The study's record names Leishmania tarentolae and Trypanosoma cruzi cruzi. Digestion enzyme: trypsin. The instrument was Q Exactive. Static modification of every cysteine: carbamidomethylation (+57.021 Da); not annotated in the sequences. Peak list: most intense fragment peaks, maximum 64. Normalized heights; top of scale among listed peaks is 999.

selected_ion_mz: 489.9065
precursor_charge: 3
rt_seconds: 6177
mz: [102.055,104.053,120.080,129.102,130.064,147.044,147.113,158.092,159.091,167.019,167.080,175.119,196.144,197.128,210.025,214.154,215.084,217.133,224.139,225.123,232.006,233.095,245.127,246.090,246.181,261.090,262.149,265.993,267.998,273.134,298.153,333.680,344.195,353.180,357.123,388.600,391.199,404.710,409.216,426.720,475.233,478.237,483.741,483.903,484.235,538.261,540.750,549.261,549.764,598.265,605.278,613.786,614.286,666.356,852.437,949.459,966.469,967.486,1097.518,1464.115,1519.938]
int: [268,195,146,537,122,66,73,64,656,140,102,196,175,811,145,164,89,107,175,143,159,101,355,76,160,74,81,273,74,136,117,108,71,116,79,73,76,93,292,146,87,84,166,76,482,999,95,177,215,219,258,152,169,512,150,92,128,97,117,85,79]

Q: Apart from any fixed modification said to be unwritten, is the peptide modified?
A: Nope.

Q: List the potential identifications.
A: QLEMNWKEFSR
Reliability: 99%

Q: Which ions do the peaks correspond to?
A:
m/z 102.055: immonium E
m/z 104.053: immonium M
m/z 120.080: immonium F
m/z 158.092: y1-17
m/z 159.091: immonium W
m/z 175.119: y1
m/z 214.154: a2
m/z 224.139: b2-18
m/z 225.123: b2-17
m/z 233.095: EM-28 internal
m/z 245.127: y2-17
m/z 246.090: MN internal
m/z 261.090: EM internal
m/z 262.149: y2
m/z 333.680: y5^2+
m/z 353.180: b3-18
m/z 409.216: y3
m/z 426.720: y6^2+
m/z 475.233: y7-17^2+
m/z 483.741: y7^2+
m/z 483.903: prec-18^3+
m/z 484.235: prec-17^3+
m/z 538.261: y4
m/z 540.750: y8-17^2+
m/z 549.261: y8^2+
m/z 549.764: y8^2+ 13C
m/z 598.265: b5-18
m/z 605.278: y9-17^2+
m/z 613.786: y9^2+
m/z 614.286: y9^2+ 13C
m/z 666.356: y5
m/z 852.437: y6
m/z 949.459: y7-17
m/z 966.469: y7
m/z 1097.518: y8

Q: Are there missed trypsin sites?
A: Missed cleavages: 1; C-terminal to K7.

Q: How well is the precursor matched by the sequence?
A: The error is 0.0 ppm, given a calculated m/z of 489.9065.